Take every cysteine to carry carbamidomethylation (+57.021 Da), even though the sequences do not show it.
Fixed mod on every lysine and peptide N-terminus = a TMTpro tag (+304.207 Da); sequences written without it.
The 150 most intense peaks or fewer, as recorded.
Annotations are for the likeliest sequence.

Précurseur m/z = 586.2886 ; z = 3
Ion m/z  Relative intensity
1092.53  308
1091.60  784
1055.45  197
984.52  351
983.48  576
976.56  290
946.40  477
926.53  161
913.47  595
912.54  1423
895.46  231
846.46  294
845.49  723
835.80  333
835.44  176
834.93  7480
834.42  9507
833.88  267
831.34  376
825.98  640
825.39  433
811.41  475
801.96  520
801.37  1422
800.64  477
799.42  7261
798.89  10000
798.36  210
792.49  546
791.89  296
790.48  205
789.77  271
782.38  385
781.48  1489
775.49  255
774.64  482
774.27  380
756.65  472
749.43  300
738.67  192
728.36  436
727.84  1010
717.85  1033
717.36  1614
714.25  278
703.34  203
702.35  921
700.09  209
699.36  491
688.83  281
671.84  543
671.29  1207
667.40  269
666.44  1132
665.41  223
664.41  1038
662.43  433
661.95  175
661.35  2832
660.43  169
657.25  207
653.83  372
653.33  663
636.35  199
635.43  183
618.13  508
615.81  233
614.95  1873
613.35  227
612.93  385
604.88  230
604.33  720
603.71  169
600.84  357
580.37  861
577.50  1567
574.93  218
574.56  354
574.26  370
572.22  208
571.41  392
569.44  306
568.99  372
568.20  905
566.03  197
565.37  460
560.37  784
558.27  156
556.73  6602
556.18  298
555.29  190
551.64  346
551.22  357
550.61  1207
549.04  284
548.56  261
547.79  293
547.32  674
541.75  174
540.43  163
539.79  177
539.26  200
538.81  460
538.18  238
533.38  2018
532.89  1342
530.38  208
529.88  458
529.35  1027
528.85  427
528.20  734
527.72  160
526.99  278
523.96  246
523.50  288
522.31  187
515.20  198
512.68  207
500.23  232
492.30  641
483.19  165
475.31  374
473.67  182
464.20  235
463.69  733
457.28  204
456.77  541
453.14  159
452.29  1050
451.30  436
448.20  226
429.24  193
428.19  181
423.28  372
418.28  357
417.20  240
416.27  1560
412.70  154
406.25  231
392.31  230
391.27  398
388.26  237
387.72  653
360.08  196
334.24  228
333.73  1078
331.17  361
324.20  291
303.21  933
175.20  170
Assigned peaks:
324.20	y3
702.35	y7
831.34	y8
416.27	y8²⁺
946.40	y9
664.41	b3
811.41	b4
717.36	b10²⁺
798.89	b11²⁺
834.42	b12²⁺
452.29	y5 or b1
580.37	prec-H2O³⁺
665.41	b3 isotope
703.34	y7 isotope
Top candidate: FPDFDEIHAGYAA
Certainty: very high
Other contenders: none found
Molecular formula: C76[13C]7H114N16[15N]2O24
Calculated mass: 1755.8429 Da
Bond coverage: 7 of 12
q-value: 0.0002
Precursor neutral mass: 1755.844 Da

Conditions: Source species: Streptomyces formicae. The proteins underwent trypsin digestion. Which instrument and fragmentation? Orbitrap Eclipse and CID. Fragment m/z values are accurate only to about 0.5.